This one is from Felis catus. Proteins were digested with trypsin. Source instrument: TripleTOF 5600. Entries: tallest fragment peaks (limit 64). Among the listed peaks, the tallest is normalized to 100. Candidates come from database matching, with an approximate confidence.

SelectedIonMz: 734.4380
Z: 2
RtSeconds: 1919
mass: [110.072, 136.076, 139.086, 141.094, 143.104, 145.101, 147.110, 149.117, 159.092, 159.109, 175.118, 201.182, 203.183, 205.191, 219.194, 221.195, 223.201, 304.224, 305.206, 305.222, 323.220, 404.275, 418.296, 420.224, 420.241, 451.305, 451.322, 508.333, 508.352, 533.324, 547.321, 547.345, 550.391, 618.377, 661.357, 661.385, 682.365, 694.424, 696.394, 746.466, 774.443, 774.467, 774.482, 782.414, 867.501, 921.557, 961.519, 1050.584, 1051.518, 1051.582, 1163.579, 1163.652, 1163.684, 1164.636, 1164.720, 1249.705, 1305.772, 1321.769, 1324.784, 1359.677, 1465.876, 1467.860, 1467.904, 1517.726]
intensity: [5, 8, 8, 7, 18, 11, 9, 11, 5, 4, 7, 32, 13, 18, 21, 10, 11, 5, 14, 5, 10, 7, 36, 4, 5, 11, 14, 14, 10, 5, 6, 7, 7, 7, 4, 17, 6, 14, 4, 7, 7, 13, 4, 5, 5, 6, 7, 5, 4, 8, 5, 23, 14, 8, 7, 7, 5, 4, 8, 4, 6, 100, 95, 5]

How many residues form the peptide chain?
7 residues in total.

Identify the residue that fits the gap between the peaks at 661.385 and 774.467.
Gap 113.082: leucine or isoleucine (L/I), residue mass 113.084.

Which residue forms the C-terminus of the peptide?
Lysine (K).

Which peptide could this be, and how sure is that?
(+304.21)-LENLWGK(+304.21)
Estimated confidence: firm, 99%

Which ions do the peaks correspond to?
- 418.296: b1
- 661.385: b3
- 451.322: y1
- 508.333: y2
- 694.424: y3
- 774.467: b4
- 547.345: b2
- 921.557: y5
- 159.092: imm W
- 1050.584: y6

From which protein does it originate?
Galectin (LGALS3, A0ABI7Z349), residues 217 to 223.

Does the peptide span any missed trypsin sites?
It has none.